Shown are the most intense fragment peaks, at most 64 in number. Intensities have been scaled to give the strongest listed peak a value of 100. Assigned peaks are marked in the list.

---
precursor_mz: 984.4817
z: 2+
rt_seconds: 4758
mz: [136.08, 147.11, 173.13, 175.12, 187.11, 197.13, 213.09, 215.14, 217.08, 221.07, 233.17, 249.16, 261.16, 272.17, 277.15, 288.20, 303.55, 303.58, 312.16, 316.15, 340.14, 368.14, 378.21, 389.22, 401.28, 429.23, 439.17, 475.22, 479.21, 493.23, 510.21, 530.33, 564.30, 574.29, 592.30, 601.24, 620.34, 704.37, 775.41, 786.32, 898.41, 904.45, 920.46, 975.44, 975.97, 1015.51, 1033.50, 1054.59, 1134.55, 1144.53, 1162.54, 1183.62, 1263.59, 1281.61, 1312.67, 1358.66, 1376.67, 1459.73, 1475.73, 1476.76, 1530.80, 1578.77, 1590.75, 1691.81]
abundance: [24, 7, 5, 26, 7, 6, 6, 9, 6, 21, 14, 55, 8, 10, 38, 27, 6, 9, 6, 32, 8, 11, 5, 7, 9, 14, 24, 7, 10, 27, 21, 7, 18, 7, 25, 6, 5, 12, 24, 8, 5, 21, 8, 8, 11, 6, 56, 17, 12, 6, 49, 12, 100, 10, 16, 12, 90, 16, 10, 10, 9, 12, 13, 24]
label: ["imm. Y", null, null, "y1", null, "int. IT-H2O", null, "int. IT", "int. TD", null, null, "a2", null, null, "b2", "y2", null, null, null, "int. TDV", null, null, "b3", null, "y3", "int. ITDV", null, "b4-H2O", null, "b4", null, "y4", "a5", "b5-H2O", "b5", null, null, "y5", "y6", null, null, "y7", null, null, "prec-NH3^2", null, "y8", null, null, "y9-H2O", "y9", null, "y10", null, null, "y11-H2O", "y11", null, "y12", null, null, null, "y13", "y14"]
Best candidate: YITDVLTEEEAC(+71.04)EILR
Conf.: 99%
Chemical formula: C85H138N20O31S; Monoisotopic mass: 1966.9558 Da; Matched intensity: 70%; Bonds covered: 14 of 15; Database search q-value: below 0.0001; Protein match: Mitochondrial enolase superfamily member 1 (ENOSF1, Q2KIA9); Residues: 154-169

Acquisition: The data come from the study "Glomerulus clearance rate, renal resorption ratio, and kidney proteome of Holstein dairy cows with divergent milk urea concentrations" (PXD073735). Species: Bos taurus. Sample details: strain: German Holstein; material: kidney cortex and medulla; medium: total mixed ration, 15% crude protein. Digest: trypsin. Measurements were performed with Q Exactive HF as the instrument.